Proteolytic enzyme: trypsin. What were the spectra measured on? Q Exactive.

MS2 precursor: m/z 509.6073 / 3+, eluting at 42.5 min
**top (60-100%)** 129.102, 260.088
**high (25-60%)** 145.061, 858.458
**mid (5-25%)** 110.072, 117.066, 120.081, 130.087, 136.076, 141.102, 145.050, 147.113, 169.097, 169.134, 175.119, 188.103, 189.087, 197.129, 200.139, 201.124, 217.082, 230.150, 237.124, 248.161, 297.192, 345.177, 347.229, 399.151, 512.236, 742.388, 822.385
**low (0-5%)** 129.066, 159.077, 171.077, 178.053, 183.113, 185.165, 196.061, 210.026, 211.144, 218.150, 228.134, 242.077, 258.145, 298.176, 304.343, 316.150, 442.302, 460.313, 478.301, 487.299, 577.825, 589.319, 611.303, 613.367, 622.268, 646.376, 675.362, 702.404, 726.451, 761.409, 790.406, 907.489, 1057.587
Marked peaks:
117.066 → a2+
129.102 → y1-H2O+
130.087 → y1-NH3+
141.102 → int. PA-CO
145.061 → b2+
147.113 → y1+
169.097 → int. PA
183.113 → int. VT-H2O
200.139 → int. AK
201.124 → int. VT
211.144 → int. LP
230.150 → y2-H2O+
242.077 → b3-H2O+
248.161 → y2+
260.088 → b3+
297.192 → int. PAK
347.229 → y3+
399.151 → int. PDGE
442.302 → y4-H2O+
460.313 → y4+
512.236 → int. PDGEI
577.825 → y11++
611.303 → int. PDGEIV
646.376 → y6+
761.409 → y7+
858.458 → y8+
1057.587 → y10+
Ranking:
* SGDLPAKPDGEIVTK 99%
PTMs: none
Calculated monoisotopic mass: 1525.7988 Da
Matched intensity: 71%
Bond coverage: 11 of 14
Precursor neutral mass: 1525.800 Da
Stretches of unproven order: S1-G2, A6-K7, G10-E11